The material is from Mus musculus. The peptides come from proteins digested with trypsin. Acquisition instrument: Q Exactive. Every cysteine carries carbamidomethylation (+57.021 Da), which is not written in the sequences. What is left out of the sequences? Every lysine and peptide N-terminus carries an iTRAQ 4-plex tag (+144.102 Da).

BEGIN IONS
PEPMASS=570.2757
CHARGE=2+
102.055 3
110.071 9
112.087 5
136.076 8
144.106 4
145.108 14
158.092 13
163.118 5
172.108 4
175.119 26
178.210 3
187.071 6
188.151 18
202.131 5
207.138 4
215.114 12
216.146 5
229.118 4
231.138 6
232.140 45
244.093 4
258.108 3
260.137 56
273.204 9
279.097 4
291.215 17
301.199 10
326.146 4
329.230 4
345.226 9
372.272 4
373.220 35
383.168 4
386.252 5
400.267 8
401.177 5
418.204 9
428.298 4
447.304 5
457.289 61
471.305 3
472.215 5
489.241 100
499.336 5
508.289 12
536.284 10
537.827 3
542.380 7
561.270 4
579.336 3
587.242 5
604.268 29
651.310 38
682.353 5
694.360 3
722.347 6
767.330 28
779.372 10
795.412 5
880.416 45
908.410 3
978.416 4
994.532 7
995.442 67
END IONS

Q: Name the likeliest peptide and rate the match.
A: DLYDAGEGR 99%

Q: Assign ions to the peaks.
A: 175.119: y1; 232.140: y2; 418.204: y4; 489.241: y5; 604.268: y6; 767.330: y7; 880.416: y8; 260.137: b1; 373.220: b2; 536.284: b3; 651.310: b4; 722.347: b5; 779.372: b6; 908.410: b7; 158.092: y1-NH3; 215.114: y2-NH3; 401.177: y4-NH3; 472.215: y5-NH3; 587.242: y6-NH3; 345.226: a2; 508.289: a3; 561.270: parent-H2O 2+; 187.071: int(DA); 244.093: int(DAG); 258.108: int(AGE); 279.097: int(YD); 102.055: E immonium; 112.087: R-NH3 immonium; 136.076: Y immonium; 145.108: whole tag

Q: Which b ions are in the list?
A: b1, b2, b3, b4, b5, b6 and b7.